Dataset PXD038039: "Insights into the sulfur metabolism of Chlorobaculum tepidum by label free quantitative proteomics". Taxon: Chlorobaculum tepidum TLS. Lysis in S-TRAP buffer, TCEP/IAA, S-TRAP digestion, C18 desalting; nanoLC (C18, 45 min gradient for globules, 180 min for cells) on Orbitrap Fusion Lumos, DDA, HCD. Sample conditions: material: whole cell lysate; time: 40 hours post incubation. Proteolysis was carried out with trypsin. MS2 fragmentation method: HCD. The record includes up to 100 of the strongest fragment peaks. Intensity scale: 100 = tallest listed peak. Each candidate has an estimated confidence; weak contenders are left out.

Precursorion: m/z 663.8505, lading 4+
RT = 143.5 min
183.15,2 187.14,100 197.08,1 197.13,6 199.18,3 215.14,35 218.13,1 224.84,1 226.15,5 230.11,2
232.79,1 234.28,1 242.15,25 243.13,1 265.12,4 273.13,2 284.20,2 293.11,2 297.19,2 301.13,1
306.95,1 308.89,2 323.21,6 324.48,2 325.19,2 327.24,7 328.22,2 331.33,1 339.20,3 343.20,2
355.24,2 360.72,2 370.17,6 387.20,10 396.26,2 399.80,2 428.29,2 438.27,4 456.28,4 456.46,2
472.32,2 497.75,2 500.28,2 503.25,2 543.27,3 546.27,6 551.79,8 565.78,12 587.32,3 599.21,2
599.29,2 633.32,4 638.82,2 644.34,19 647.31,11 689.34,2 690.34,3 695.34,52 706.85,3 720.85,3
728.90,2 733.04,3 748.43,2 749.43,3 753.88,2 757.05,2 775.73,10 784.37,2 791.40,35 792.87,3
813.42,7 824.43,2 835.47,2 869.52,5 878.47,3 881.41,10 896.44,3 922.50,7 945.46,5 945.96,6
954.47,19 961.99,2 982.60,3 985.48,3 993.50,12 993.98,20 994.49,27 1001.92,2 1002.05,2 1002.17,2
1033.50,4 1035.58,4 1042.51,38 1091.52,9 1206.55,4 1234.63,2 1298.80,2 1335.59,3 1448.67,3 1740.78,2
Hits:
1. TLLGALPPKGQQLEDHYFGSIPDR | 99%
Monoisotopic mass: 2651.3708 Da
Matched intensity: 73%
Protein: Glutamine synthetase (glnA, Q8KCK4)
Protein's organism: Chlorobaculum tepidum
Precursor neutral mass: 2651.373 Da
Fragment matches:
  187.14 a2
  197.13 b2-18
  215.14 b2
  226.15 internal-PK
  242.15 internal-QL
  243.13 internal-LE
  273.13 internal-HY-28
  284.20 internal-LLG
  301.13 internal-HY
  323.21 internal-PPK
  328.22 b3
  339.20 internal-GALP
  355.24 internal-LLGA
  370.17 y3-17
  387.20 y3
  428.29 a5
  438.27 b5-18
  456.28 b5
  500.28 y4
  546.27 y9(2+)
  587.32 y5
  644.34 y6
  695.34 y18(3+)
  733.04 y19(3+)
  775.73 y21(3+)
  791.40 y7
  813.42 y22(3+)
  881.41 y15(2+)
  945.46 y16(2+)
  945.96 y16(2+)+i
  954.47 y8
  993.98 y17(2+)
  994.49 y17(2+)+i
  1033.50 y18-18(2+)
  1042.51 y18(2+)
  1091.52 y9
  1206.55 y10
  1335.59 y11
  1448.67 y12